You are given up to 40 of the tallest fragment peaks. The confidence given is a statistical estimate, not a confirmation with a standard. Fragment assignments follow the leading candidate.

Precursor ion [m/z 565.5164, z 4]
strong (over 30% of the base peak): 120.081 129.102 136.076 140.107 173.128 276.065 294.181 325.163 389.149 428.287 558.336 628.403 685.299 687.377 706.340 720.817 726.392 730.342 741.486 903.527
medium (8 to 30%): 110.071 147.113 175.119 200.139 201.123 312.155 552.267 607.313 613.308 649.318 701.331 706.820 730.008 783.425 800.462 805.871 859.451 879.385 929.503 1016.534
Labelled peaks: {"147.113": "y1+ +K", "294.181": "y2+ +F", "552.267": "y4+ +EE", "649.318": "y5+ +P", "325.163": "y5++", "706.340": "y6+ +G", "730.008": "y19+++", "685.299": "b12++", "720.817": "b13++ +A", "805.871": "b15++ +LG", "129.102": "y1-H2O+", "110.071": "immonium H", "120.081": "immonium F", "730.342": "y19+++ iso1"}
Ranked matches:
1. ASFNHFDK[Propionyl]DHGGALGPEEFK	0.30

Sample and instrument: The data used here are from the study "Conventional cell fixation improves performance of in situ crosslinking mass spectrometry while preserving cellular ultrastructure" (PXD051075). Organisms in this study: Escherichia coli and Homo sapiens. Sample conditions: strain: A549; material: cells; treatment: 4% formaldehyde fixation; dose: 1 mM labeling reagent; time: 30 min labeling; medium: Ham's F-12K with 10% FBS. Digested with trypsin. The peptide ions were fragmented by HCD; the mass spectrometer was Orbitrap Eclipse.